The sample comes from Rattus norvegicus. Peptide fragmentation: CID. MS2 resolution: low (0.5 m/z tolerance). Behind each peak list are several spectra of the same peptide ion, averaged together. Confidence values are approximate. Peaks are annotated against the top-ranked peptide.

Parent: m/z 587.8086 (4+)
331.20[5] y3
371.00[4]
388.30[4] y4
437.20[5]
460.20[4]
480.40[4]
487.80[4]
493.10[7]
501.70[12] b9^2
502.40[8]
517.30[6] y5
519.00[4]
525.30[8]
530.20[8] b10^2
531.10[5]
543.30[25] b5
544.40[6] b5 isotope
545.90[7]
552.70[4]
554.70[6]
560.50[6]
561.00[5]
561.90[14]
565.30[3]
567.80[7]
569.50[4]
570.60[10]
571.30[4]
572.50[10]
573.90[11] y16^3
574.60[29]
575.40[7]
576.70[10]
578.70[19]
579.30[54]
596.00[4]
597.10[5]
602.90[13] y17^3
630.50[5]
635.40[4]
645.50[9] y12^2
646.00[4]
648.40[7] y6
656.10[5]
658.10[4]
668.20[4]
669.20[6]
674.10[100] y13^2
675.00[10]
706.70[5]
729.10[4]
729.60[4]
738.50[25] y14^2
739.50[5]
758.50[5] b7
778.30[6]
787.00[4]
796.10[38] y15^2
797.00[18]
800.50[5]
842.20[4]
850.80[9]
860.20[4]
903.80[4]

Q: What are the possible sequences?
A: {"KTITVSQDEGVRPSTTMEGLAK": 0.99}

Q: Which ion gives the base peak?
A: The annotation at m/z 674.10 is y13^2, which stands for the last 13 residues (GVRPSTTMEGLAK), charge 2+.